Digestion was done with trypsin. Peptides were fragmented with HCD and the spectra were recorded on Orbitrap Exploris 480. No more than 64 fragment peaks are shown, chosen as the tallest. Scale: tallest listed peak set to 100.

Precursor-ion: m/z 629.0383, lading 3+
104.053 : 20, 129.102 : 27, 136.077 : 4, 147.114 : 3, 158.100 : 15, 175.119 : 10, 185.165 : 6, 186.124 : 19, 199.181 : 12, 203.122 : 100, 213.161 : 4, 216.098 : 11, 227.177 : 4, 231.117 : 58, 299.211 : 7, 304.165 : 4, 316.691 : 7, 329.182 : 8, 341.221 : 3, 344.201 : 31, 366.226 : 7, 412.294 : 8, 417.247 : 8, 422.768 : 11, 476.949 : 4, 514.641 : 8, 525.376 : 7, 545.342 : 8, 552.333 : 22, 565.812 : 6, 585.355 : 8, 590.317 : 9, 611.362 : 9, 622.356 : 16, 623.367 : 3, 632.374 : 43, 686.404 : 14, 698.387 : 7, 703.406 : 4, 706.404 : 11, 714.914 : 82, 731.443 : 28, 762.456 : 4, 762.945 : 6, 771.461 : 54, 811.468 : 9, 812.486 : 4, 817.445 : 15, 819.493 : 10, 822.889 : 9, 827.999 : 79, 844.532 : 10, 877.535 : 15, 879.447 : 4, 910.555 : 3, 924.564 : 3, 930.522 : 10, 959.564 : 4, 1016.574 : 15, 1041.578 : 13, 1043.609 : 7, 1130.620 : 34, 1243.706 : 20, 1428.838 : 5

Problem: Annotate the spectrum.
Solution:
- 175.119: y1 +R
- 304.165: y2 +E
- 417.247: y3 +L
- 545.342: y4 +K
- 632.374: y5 +S
- 316.691: y5^2
- 731.443: y6 +V
- 366.226: y6^2
- 844.532: y7 +I
- 422.768: y7^2
- 959.564: y8 +D
- 1016.574: y9 +G
- 1130.620: y10 +N
- 565.812: y10^2
- 1243.706: y11 +I
- 622.356: y11^2
- 686.404: y12^2 +K
- 714.914: y13^2 +G
- 771.461: y14^2 +I
- 514.641: y14^3
- 827.999: y15^2 +L
- 552.333: y15^3
- 877.535: y16^2 +V
- 585.355: y16^3
- 231.117: b2 +MV
- 344.201: b3 +L
- 1041.578: b10
- 706.404: y13-NH3^2
- 762.456: y14-H2O^2
- 762.945: y14-NH3^2
- 819.493: y15-NH3^2
- 203.122: a2
- 623.367: precursor-NH3^3
- 185.165: internal VL-CO
- 186.124: internal GK
- 199.181: internal LI-CO
- 213.161: internal VL
- 227.177: internal LI
- 299.211: internal IGK
- 412.294: internal LIGK
- 104.053: imm. M

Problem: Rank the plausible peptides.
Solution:
1) MVLIGKINGDIVSKLER, probability 99%
Probable second peptide in the scan: TNLLNISGDLAK (2+, m/z 629.86): y1 147.114, b2 216.098, b3 329.182, y6 590.317, y7 703.406, y8 817.445, y10 1043.609